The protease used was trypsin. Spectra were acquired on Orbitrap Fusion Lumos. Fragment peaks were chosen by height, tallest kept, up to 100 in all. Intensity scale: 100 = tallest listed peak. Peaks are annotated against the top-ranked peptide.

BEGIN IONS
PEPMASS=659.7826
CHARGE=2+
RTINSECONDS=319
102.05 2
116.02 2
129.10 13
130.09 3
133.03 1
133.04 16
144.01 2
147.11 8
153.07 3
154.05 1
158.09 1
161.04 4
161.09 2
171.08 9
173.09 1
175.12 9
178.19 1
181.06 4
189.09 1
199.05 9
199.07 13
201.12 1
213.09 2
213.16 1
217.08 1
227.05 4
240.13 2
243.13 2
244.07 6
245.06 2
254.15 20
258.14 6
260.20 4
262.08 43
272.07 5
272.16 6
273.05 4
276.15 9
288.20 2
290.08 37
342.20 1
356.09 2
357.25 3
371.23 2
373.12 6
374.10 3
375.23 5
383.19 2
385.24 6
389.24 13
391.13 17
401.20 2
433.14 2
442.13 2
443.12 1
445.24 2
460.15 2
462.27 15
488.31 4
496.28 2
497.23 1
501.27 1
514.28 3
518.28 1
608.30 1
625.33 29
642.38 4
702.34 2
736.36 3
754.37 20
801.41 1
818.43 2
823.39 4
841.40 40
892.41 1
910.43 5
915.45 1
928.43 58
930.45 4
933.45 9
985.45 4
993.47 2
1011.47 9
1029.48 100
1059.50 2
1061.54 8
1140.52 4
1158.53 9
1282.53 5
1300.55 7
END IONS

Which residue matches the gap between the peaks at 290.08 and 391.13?
A difference of 101.05 is observed; it matches threonine (T), residue mass 101.05.

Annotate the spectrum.
- y1, 175.12
- y2, 288.20
- y3, 375.23
- y4, 462.27
- y5, 625.33
- y6, 754.37
- y7, 841.40
- y8, 928.43
- y9, 1029.48
- y10, 1158.53
- b2, 290.08
- b3, 391.13
- y1-NH3, 158.09
- y4-NH3, 445.24
- y5-NH3, 608.30
- y6-H2O, 736.36
- y7-H2O, 823.39
- y8-H2O, 910.43
- y9-H2O, 1011.47
- y10-H2O, 1140.52
- b2-H2O, 272.07
- b3-H2O, 373.12
- b4-H2O, 460.15
- a1, 133.04
- a2, 262.08
- internal TS-CO, 161.09
- internal TS-H2O, 171.08
- internal TS, 189.09
- internal SL, 201.12
- immonium E, 102.05

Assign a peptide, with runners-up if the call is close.
C(cam)ETSSEYSSLR
Match confidence: 99%